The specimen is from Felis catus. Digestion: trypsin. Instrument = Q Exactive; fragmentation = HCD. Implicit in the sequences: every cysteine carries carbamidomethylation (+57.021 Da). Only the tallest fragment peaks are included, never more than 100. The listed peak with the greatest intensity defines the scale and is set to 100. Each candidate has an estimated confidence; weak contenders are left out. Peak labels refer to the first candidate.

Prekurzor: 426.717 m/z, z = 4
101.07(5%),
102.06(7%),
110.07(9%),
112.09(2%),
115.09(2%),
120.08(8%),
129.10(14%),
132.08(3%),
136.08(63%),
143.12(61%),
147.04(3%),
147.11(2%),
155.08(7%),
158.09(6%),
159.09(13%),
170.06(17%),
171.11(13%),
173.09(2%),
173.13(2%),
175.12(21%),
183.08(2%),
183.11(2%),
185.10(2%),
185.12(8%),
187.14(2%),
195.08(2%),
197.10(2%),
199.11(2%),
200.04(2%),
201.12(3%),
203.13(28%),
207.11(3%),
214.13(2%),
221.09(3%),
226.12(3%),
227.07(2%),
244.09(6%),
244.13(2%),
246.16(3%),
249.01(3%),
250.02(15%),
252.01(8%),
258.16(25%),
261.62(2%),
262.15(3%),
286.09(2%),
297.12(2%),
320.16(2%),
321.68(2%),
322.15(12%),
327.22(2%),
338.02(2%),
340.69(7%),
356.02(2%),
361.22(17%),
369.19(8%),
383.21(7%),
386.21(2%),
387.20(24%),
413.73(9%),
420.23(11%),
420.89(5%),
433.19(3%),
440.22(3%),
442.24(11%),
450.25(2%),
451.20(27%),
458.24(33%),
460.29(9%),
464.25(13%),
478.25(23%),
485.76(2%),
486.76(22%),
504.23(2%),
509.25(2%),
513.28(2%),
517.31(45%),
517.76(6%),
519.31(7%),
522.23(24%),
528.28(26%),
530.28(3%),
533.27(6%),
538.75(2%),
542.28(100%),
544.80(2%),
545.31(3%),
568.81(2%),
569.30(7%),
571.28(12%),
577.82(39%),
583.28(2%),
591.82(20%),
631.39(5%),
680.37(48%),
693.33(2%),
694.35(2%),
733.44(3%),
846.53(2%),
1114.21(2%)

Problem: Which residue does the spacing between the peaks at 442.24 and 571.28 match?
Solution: Gap 129.04: glutamate (E), residue mass 129.04.

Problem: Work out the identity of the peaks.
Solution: 101.07 Imm-Q, 102.06 Imm-E, 112.09 Imm-R-NH3, 158.09 y1-NH3, 175.12 y1, 197.10 b2-NH3, 214.13 b2, 258.16 y2-CH4SO, 261.62 y4 2+, 322.15 y2, 327.22 b3, 387.20 y3-CH4SO, 413.73 b7 2+, 433.19 y3-H2O, 442.24 b4, 451.20 y3, 458.24 y4-CH4SO, 478.25 b8 2+, 485.76 y8-CH4SO 2+, 504.23 y4-H2O, 509.25 y8-NH3 2+, 513.28 internal-VREQ, 517.76 y8 2+, 522.23 y4, 533.27 b9-H2O 2+, 542.28 b9 2+, 571.28 b5, 591.82 b10 2+

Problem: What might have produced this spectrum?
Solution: GRLDEVREQVAEM(+15.99)R, 99%

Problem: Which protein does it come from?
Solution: Apolipoprotein E (NOP53, A0ABI7Y5R7), residues 447 to 460.